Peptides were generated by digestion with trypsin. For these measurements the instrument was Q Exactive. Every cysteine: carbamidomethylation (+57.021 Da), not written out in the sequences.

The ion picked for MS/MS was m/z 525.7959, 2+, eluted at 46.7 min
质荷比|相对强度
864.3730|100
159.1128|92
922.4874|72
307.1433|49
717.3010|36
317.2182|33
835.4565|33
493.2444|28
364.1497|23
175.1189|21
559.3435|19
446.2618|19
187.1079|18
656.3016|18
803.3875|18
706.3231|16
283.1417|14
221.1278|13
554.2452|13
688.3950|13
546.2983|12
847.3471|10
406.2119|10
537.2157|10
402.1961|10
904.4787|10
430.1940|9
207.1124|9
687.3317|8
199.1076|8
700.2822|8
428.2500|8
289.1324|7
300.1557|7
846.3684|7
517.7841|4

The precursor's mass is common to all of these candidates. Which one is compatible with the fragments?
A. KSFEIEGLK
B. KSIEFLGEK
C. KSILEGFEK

Answer: A
Matches (b and y ions) = 7 for A, 4 for B and 3 for C.

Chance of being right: 0.99
Ion assignments: y3 at 317.2182, y4 at 446.2618, y5 at 559.3435, y6 at 688.3950, y7 at 835.4565, y8 at 922.4874, b8 at 904.4787, y4-18 at 428.2500, b2-17 at 199.1076, int(IEG) at 300.1557, int(SFE) at 364.1497